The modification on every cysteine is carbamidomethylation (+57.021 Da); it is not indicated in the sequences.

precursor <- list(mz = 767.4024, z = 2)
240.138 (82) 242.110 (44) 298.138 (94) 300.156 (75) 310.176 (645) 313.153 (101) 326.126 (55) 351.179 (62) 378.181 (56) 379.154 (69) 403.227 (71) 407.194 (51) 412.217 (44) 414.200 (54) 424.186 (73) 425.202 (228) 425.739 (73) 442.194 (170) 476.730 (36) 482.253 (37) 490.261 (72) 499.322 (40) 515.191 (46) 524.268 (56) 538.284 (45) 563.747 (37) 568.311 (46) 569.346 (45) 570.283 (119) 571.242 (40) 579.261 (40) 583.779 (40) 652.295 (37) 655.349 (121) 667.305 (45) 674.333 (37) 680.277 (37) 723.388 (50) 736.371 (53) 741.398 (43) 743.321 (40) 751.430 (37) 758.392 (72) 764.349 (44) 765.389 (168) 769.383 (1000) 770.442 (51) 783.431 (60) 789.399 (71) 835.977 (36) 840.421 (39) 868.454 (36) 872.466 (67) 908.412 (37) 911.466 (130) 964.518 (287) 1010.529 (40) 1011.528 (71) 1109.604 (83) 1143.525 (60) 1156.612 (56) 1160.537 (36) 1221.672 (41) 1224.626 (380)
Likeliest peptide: SGPAEKPMIVVN(+0.98)YK (confidence 99%)
Modifications: deamidation on N12; Theoretical neutral mass: 1532.7909 Da; Precursor error: -0.4 ppm; Matched intensity: 46%; Bond coverage: 8 of 13; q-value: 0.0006; From protein: Heat shock 70 kDa protein 3 (HSP70-3, O65719); Organism: Arabidopsis thaliana; Observed mass: 1532.790 Da; Order not fixed by the main ion series: S1-P3, P7-I9, Y13-K14
Matched peaks: 242.110 is b3, 298.138 is int PAE, 310.176 is y2, 313.153 is b4, 407.194 is y3-18, 414.200 is a5, 424.186 is b5-18, 425.202 is y3, 442.194 is b5, 524.268 is y4, 570.283 is b6, 655.349 is int PMIVVN(+0.98), 758.392 is precursor-18^2, 911.466 is b9, 964.518 is y8, 1010.529 is b10, 1109.604 is b11, 1221.672 is y10, 1224.626 is b12

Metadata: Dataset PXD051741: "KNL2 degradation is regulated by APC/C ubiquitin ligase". Biological source: Arabidopsis thaliana. The sample: extract: IgG bead affinity purification, in-gel tryptic digest. Protein cleavage by trypsin. Measured on maXis.